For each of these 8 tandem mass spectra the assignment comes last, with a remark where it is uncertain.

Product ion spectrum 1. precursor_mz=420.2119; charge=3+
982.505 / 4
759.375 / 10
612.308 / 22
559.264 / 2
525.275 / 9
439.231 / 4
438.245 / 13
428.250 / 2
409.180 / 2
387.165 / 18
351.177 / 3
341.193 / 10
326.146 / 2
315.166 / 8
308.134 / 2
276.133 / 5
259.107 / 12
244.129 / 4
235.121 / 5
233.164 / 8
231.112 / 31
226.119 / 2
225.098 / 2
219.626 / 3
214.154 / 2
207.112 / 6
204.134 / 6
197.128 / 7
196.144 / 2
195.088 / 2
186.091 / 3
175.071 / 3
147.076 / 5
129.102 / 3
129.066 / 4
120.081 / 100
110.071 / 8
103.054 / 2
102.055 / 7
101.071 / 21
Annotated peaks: none made
ID: unknown

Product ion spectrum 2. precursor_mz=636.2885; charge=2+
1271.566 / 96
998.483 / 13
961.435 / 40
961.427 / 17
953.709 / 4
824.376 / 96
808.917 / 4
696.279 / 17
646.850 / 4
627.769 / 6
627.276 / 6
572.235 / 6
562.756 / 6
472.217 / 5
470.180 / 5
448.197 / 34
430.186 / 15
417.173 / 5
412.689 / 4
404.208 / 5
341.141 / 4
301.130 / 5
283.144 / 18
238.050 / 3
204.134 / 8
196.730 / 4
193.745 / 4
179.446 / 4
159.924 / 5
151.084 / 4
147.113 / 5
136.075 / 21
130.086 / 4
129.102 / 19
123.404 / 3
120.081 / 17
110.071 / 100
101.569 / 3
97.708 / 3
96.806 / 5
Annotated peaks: imm. H = 110.071 | imm. F = 120.081 | y1-18 = 129.102 | y1-17 = 130.086 | imm. Y = 136.075 | y1 = 147.113 | y2 = 204.134 | a2 = 283.144 | internal YH = 301.130 | b6(2+) = 412.689 | b3-18 = 430.186 | b3 = 448.197 | y8-18(2+) = 472.217 | y9(2+) = 562.756 | prec-18(2+) = 627.276 | prec-17(2+) = 627.769 | b5 = 696.279 | b6 = 824.376 | y8 = 961.435 | prec = 1271.566
ID: FYHPEKEDGK plus a sodium ion in place of a proton (+21.982 Da), site not determined (confidence 90%)

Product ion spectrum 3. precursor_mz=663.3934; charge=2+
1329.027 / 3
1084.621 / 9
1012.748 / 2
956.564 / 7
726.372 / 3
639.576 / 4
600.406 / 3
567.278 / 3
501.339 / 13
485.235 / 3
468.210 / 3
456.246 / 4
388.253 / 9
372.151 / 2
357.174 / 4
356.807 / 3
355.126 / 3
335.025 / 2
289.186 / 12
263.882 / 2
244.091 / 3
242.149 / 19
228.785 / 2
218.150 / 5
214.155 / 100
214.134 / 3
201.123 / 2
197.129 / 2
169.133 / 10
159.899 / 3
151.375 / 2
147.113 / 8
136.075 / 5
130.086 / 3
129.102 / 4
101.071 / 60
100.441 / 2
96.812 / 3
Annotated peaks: a1 = 101.071 | y1-18 = 129.102 | y1-17 = 130.086 | y1 = 147.113 | y2-17 = 201.123 | a2 = 214.155 | y2 = 218.150 | b2 = 242.149 | internal QD = 244.091 | y3 = 289.186 | internal LQD = 357.174 | internal QDQ = 372.151 | y4 = 388.253 | internal DQLV = 456.246 | b4-17 = 468.210 | b4 = 485.235 | y5 = 501.339 | y6 = 600.406 | b6 = 726.372 | y9 = 956.564 | y10 = 1084.621
ID: [+57.0215]-ALQDQLVLVAAK (confidence 65%)

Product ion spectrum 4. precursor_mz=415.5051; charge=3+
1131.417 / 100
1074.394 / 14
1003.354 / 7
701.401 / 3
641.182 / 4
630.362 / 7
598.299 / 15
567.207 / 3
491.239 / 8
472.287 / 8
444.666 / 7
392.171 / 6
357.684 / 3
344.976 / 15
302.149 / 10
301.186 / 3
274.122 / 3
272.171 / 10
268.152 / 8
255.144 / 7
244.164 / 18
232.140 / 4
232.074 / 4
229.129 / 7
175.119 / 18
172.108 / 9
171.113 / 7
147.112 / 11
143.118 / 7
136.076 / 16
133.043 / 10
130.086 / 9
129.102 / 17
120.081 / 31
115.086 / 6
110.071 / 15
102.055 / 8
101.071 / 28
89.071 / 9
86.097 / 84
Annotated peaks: imm. L/I = 86.097 | imm. C(cam) = 133.043 | a2 = 143.118 | b2 = 171.113 | y1 = 175.119 | y2 = 232.140 | y3 = 392.171 | y7(2+) = 444.666 | y4 = 491.239 | y8 = 1003.354 | y9 = 1074.394 | y10 = 1131.417
ID: LGADMEDVC[+57.0215]GR + a sodium ion in place of a proton (+21.982 Da) (site open) (confidence 90%)

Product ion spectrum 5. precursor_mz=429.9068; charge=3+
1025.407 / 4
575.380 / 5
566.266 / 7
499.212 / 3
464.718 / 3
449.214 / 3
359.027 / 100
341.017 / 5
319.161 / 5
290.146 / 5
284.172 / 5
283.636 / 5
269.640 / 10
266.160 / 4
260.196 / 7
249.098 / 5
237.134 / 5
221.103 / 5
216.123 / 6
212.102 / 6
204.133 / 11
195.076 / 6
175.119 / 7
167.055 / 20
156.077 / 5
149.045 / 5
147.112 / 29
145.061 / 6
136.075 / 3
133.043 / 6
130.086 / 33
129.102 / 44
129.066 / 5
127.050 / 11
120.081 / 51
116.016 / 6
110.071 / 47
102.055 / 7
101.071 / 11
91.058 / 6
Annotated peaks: imm. Q = 101.071 | imm. H = 110.071 | imm. F = 120.081 | y1-18 = 129.102 | y1-17 = 130.086 | y1 = 147.112 | y2 = 260.196 | b4(2+) = 283.636 | b7-18(2+) = 449.214 | b4 = 566.266 | y5 = 575.380
ID: DKQH[+57.0215]FTTLIK (confidence 20%); alternatively DK[+57.0215]QHFTTLIK (confidence 10%); alternatively D[+57.0215]KQHFTTLIK (confidence 5%)

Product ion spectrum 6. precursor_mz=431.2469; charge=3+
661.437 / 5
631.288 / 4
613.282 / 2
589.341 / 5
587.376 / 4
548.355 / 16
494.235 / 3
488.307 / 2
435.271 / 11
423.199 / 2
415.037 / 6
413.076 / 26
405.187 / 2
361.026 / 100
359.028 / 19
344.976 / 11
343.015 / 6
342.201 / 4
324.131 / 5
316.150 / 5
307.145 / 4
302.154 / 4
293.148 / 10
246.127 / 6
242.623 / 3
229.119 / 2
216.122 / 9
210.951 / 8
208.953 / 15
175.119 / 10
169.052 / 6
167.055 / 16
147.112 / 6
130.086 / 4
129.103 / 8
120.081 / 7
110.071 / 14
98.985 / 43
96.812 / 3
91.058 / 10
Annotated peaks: imm. H = 110.071 | imm. F = 120.081 | y1 = 175.119 | b5-18(2+) = 307.145 | b5(2+) = 316.150 | b2 = 324.131 | b3-18 = 405.187 | b3 = 423.199 | y3 = 435.271 | b4 = 494.235 | y4 = 548.355 | b5-18 = 613.282 | b5 = 631.288 | y5 = 661.437
ID: EH[+57.0215]VAHLLFLR (confidence 50%); alternatively [+57.0215]-EHVAHLLFLR (confidence 15%); alternatively E[+57.0215]HVAHLLFLR (confidence 10%)

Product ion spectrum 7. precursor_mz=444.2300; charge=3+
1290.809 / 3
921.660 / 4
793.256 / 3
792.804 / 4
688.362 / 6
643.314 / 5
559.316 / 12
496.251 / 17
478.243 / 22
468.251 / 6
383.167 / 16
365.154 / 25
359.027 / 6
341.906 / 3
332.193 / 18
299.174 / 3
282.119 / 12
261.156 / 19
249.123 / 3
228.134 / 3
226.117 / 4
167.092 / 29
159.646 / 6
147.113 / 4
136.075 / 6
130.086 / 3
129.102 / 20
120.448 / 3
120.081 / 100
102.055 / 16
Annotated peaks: imm. E = 102.055 | imm. F = 120.081 | y1-18 = 129.102 | y1-17 = 130.086 | y1 = 147.113 | a1 = 167.092 | internal NL = 228.134 | y2 = 261.156 | b2 = 282.119 | y3 = 332.193 | b3-18 = 365.154 | b3 = 383.167 | b4-18 = 478.243 | b4 = 496.251 | y5 = 559.316 | b5 = 643.314 | y6 = 688.362
ID: [+57.0215]-HSTIFENLANK (confidence 60%); alternatively H[+57.0215]STIFENLANK (confidence 15%)

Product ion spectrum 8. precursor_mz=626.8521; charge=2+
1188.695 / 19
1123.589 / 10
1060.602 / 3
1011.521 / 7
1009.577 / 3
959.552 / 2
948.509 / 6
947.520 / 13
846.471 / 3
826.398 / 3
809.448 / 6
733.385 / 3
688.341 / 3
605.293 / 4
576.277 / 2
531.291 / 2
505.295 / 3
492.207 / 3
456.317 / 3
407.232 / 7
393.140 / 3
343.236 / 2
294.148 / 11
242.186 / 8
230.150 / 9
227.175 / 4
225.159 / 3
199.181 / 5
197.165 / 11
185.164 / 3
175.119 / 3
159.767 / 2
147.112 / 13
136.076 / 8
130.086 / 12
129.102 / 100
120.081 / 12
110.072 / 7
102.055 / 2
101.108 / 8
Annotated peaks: a1 = 101.108 | y1-18 = 129.102 | y1-17 = 130.086 | y1 = 147.112 | b2-17 = 225.159 | y2-64 = 230.150 | b2 = 242.186 | y2 = 294.148 | y3-64 = 343.236 | internal SSW[+31.9898] = 393.140 | y3 = 407.232 | y4-64 = 456.317 | internal SSW[+31.9898]V = 492.207 | b6 = 733.385 | b7 = 846.471 | y8-64 = 947.520 | b8 = 959.552 | y8 = 1011.521 | y9-64 = 1060.602
ID: KLSSW[+31.9898]VLLM[+15.9949]K (confidence 85%)
Chemical formula: C57H97N13O16S
Precursor mass error: -0.0 ppm

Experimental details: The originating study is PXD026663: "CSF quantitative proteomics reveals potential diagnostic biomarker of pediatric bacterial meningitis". The sample originates from Homo sapiens. Cleaved with trypsin. Instrument | Q Exactive. Processing: isotope clusters collapsed and converted to charge 1; other peaks left as measured.